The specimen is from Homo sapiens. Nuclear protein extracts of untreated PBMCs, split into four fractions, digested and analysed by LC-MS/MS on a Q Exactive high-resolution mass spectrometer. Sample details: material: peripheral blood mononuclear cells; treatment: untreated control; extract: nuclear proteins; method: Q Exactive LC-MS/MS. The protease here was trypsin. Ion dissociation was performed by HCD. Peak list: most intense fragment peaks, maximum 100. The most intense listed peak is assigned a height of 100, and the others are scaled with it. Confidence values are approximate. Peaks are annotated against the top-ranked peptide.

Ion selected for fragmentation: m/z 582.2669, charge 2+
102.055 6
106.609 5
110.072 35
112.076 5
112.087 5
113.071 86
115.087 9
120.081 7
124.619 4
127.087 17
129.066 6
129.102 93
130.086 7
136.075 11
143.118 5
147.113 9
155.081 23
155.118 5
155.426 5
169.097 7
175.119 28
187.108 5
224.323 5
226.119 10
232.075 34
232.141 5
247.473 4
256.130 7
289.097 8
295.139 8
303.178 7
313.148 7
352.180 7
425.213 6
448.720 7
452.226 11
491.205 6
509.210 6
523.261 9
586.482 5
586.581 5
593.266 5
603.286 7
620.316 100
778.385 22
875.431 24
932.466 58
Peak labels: 620.316 = y6+, 932.466 = y10+, 232.075 = b2+, 175.119 = y1+, 875.431 = y9+, 155.081 = internal-GP, 778.385 = y8+, 127.087 = internal-GP-CO, 136.075 = imm(Y), 452.226 = y4+, 226.119 = internal-PAG, 523.261 = y5+, 289.097 = b3+, 256.130 = internal-PGT, 352.180 = y7-H2O++, 169.097 = internal-PA, 313.148 = internal-GPGT, 603.286 = y6-NH3+, 129.066 = internal-AG, 112.087 = imm(R-NH3), 232.141 = y2+
Interpretation: [Carbamyl]-GMGPGTPAGYGR, confident
Mods: carbamylation on the N-terminus
Chemical formula: C48H74N16O16S
Share of listed intensity explained: 54%
Bond coverage: 8 of 11
From protein: Splicing factor, proline- and glutamine-rich (SFPQ, P23246)
Residues: 682-693
Protein's organism: Homo sapiens
Measured neutral mass: 1162.519 Da
Stretches of unproven order: G1-M2, G5-T6, G9-Y10